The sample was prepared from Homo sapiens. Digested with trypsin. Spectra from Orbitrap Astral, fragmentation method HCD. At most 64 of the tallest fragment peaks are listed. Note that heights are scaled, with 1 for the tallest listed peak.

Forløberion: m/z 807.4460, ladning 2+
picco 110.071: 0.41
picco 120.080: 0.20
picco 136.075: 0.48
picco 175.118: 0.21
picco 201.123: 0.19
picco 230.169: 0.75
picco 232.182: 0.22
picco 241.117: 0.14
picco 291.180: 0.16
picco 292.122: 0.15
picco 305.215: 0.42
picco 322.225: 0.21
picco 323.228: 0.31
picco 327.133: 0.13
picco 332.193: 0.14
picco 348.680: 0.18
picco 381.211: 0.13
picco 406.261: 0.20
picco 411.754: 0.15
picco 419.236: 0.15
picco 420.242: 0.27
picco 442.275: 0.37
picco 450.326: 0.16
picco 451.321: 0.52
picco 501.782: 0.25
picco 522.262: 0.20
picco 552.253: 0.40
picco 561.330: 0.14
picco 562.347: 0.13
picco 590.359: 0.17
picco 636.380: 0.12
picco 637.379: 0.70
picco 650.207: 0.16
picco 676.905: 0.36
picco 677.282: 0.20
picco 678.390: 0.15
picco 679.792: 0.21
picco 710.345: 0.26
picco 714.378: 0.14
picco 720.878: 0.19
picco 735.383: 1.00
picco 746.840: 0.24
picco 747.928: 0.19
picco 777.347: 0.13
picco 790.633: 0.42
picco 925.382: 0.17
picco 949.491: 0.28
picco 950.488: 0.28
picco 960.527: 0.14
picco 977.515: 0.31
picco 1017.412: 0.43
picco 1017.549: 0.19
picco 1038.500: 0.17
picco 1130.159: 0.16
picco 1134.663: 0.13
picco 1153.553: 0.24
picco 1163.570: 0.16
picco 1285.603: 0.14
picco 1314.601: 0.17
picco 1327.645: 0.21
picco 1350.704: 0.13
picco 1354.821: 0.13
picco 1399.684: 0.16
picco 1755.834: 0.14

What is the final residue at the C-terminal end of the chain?
Lysine [K].

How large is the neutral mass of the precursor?
A neutral mass of 1612.877 Da follows from (m/z − 1.00728) × 2.

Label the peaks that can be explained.
ion	m/z
y1 +K(tmtpro)	451.321
y3 +GE	637.379
b1 +(tmtpro)-D	420.242
b4 +ISD	735.383
b6 +IE	977.515
b8 +GE	1163.570
y2-H2O	562.347
whole tag	305.215

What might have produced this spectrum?
(tmtpro)-DISDIEGEK(tmtpro) [0.85]

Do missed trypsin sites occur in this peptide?
None present.

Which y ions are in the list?
y1 and y3.

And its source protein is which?
Hexokinase-2 (HK2, P52789), residues 338 to 346.

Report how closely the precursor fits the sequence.
Against the calculated m/z of 807.4475, the error is -1.9 ppm.